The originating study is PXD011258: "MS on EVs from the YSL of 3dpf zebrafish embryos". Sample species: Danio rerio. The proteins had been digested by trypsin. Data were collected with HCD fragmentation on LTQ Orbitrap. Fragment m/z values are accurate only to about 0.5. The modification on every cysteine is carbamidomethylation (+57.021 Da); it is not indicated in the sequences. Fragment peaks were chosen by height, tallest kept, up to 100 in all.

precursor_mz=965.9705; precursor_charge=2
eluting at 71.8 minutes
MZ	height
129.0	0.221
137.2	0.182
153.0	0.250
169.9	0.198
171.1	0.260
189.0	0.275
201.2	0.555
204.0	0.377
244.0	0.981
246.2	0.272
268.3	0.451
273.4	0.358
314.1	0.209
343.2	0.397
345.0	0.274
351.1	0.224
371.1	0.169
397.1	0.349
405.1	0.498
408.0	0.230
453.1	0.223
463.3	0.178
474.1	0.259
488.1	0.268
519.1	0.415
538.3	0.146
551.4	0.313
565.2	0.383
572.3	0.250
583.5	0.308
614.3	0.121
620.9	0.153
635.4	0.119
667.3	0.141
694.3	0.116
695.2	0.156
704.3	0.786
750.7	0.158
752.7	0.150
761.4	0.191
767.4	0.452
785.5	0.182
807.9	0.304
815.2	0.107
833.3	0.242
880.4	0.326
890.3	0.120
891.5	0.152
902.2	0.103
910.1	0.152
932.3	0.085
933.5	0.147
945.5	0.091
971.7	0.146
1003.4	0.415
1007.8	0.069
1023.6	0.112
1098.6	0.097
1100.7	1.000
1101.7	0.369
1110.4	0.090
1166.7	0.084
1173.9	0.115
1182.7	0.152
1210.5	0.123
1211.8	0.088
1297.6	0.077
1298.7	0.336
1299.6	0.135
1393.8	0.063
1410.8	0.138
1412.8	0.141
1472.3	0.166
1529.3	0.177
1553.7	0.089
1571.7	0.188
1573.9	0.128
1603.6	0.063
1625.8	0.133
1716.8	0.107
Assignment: CTVTGNPTPAVEWIGGSGK
Confidence in the match: 99%
Modified residues: only the fixed ones
Elemental formula: C83H131N23O28S
Calculated mass: 1929.9255 Da
Matched intensity: 33%
Bond coverage: 9 of 18
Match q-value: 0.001
Source protein: Basement membrane-specific heparan sulfate proteoglycan core protein isoform X1 (hspg2, A0A8M9PWV8)
Position in protein: 2046-2064
Protein's organism: Danio rerio
Precursor neutral mass: 1929.926 Da
Peaks accounted for:
| m/z | ion |
|---|---|
| 129.0 | y1-H2O |
| 204.0 | y2 |
| 244.0 | b2-H2O |
| 405.1 | y5 |
| 519.1 | b5 |
| 704.3 | y7 |
| 815.2 | y8-H2O |
| 833.3 | y8 |
| 932.3 | y9 |
| 1003.4 | y10 |
| 1098.6 | b11 |
| 1100.7 | y11 |
| 1101.7 | y11 M+1 |
| 1210.5 | b12-NH3 |
| 1298.7 | y13 |
| 1299.6 | y13 M+1 |
| 1553.7 | y16-NH3 |